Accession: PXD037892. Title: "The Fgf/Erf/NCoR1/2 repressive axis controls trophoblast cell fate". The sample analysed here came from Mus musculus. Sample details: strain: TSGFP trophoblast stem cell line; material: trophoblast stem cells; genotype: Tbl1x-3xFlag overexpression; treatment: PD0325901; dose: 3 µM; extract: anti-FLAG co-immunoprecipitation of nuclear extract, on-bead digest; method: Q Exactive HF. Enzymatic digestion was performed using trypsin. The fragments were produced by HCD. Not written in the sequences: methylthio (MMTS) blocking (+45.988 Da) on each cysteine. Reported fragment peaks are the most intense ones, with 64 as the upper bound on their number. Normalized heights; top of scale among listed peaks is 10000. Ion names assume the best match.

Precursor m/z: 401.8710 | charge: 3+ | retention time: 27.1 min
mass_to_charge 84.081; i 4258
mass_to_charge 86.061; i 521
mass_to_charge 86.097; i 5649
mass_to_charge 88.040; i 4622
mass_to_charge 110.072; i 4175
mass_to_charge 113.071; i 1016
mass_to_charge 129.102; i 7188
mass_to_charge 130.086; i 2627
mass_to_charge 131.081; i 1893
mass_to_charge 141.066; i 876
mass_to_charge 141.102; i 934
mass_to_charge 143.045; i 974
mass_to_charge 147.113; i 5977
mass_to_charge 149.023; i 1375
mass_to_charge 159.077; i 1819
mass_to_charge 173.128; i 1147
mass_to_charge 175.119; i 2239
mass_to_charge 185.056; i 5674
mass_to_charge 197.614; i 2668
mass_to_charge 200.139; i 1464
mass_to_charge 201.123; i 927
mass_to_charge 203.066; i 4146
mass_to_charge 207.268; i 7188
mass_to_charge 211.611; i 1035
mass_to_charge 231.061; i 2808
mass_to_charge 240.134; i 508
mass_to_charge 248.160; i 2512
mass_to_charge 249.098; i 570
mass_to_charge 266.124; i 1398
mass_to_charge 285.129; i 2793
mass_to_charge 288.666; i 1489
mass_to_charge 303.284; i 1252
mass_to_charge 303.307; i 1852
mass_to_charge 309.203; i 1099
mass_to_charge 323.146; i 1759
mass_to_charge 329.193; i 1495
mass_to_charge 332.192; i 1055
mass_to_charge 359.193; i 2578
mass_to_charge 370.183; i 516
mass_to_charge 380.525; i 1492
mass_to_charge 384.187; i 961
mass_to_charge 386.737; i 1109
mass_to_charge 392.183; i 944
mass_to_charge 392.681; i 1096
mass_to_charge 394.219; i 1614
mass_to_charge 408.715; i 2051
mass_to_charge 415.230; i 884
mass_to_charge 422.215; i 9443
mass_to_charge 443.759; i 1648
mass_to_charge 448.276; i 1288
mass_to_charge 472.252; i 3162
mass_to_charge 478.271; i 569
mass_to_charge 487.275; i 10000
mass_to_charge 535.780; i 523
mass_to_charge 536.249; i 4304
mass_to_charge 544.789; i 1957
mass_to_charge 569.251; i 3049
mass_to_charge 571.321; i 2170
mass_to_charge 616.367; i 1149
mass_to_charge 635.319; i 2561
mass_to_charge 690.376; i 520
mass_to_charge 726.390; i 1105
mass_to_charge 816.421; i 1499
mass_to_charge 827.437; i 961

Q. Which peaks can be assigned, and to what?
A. y1+ +K at 147.11, y2+ +T at 248.16, y4+ +SL at 448.28, y6+ +PA at 616.37, y7++ +R at 386.74, y8++ +N at 443.76, y9++ +S at 487.28, y10++ +D at 544.79, b2+ +DD at 231.06, y1-H2O+ at 129.10, y1-NH3+ at 130.09, y9-H2O++ at 478.27, y10-H2O++ at 535.78, a1+ at 88.04, a2+ at 203.07, Imm-K-NH3 at 84.08, Imm-L/I at 86.10

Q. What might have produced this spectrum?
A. DDSNRPASLTK
Estimated confidence: near certain

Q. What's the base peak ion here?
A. mz=487.275; ion=y9++; description=the last 9 residues (SNRPASLTK), charge 2+

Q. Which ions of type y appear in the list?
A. y1, y2, y4, y6, y7, y8, y9 and y10.